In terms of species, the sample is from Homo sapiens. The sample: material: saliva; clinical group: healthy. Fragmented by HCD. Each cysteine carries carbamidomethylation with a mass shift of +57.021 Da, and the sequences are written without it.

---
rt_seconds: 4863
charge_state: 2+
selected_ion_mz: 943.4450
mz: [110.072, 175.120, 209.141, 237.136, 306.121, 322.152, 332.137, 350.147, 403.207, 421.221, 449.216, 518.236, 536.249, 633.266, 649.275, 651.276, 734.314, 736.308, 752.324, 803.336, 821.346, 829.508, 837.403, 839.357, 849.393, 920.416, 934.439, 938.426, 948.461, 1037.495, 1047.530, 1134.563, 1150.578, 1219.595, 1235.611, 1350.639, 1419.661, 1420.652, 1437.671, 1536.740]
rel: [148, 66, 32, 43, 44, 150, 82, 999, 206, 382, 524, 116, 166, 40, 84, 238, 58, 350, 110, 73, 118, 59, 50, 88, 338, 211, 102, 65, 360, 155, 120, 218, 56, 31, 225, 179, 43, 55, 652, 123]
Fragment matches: y1 +R (175.120), y3 +NN (403.207), y4 +D (518.236), y5 +M (649.275), y6 +S (736.308), y7 +L (849.393), y8 +V (948.461), y9 +V (1047.530), y10 +S (1134.563), y11 +T (1235.611), y12 +D (1350.639), y13 +S (1437.671), y14 +V (1536.740), y15^2 +H (837.403), b3 +(pyro)-QTH (350.147), b4 +V (449.216), b5 +S (536.249), b6 +D (651.276), b7 +T (752.324), b8 +S (839.357), b9 +V (938.426), b10 +V (1037.495), b11 +L (1150.578), y13-H2O (1419.661), y13-NH3 (1420.652), b3-H2O (332.137), b6-H2O (633.266), b7-H2O (734.314), b8-H2O (821.346), b9-H2O (920.416), b12-H2O (1219.595), a3 (322.152), a4 (421.221), prec-H2O^2 (934.439), int. HV-CO (209.141), int. HV (237.136), imm. H (110.072)
Leading candidate: (pyro)-QTHVSDTSVVLSMDNNR
Confidence: almost certain
PTMs: cyclisation to pyroglutamate on the N-terminus; Formula: C76H124N24O30S; Calculated mass: 1884.8636 Da; Error: +6.3 ppm; Bonds covered: 14 of 16